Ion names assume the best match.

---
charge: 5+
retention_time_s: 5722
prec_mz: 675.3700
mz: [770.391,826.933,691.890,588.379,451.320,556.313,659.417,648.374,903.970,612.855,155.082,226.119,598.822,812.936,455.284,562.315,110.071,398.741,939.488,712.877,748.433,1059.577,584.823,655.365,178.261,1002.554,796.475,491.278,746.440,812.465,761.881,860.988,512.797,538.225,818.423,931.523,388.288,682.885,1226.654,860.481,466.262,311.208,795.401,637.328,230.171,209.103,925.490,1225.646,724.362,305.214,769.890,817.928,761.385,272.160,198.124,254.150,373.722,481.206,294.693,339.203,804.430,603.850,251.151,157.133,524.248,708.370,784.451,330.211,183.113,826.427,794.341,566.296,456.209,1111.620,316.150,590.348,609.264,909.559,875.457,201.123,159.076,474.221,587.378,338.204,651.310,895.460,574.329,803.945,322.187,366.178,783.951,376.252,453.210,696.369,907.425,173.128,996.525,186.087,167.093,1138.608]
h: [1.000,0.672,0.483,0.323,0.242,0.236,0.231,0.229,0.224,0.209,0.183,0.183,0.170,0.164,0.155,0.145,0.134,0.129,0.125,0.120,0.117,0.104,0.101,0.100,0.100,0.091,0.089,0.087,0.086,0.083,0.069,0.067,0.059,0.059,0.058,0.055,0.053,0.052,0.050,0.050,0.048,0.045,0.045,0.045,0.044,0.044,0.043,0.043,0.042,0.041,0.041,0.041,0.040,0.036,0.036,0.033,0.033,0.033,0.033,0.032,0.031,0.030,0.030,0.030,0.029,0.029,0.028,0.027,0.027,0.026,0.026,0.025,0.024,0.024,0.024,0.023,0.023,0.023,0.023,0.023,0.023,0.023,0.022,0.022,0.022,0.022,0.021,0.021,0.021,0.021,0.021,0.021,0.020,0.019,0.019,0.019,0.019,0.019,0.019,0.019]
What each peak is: 451.320 [y1], 588.379 [y2], 294.693 [y2^2], 659.417 [y3], 330.211 [y3^2], 796.475 [y4], 398.741 [y4^2], 909.559 [y5], 455.284 [y5^2], 512.797 [y6^2], 1111.620 [y7], 556.313 [y7^2], 612.855 [y8^2], 648.374 [y9^2], 691.890 [y10^2], 748.433 [y11^2], 783.951 [y12^2], 812.465 [y13^2], 860.988 [y14^2], 574.329 [y14^3], 376.252 [b1], 491.278 [b2], 562.315 [b3], 746.440 [b5], 860.481 [b6], 931.523 [b7], 1002.554 [b8], 1059.577 [b9], 598.822 [b10^2], 655.365 [b11^2], 712.877 [b12^2], 770.391 [b13^2], 826.933 [b14^2], 875.457 [b15^2], 903.970 [b16^2], 939.488 [b17^2], 603.850 [y8-H2O^2], 682.885 [y10-H2O^2], 803.945 [y13-NH3^2], 761.385 [b13-H2O^2], 761.881 [b13-NH3^2], 817.928 [b14-H2O^2], 818.423 [b14-NH3^2], 895.460 [b16-NH3^2], 155.082 [internal PG], 159.076 [internal SA], 173.128 [internal LS-CO], 183.113 [internal LS-H2O], 186.087 [internal AN], 201.123 [internal LS], 209.103 [internal HA], 226.119 [internal PGA], 251.151 [internal HL], 254.150 [internal ALS-H2O], 272.160 [internal ALS], 316.150 [internal LSD], 322.187 [internal LHA], 339.203 [internal LPGA], 366.178 [internal HLD], 453.210 [internal SDLH], 481.206 [internal HLDD], 110.071 [imm(H)], 305.214 [cleaved tag], 784.451 [y12^2 isotope]
Match: [TMTpro]-ADALANAAGHLDDLPGALSALSDLHAHK[TMTpro] (0.99)
Mods: a TMTpro tag on the N-terminus and a TMTpro tag on K28
Intensity explained: 83%
Observed mass: 3371.814 Da
Specificity: one end was not made by the enzyme

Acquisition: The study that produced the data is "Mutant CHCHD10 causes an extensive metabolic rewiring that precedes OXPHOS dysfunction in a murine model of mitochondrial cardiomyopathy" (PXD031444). The sample was obtained from Mus musculus. Experimental condition: material: heart. Cleavage enzyme: trypsin. Instrument and fragmentation method: Orbitrap Fusion Lumos, HCD.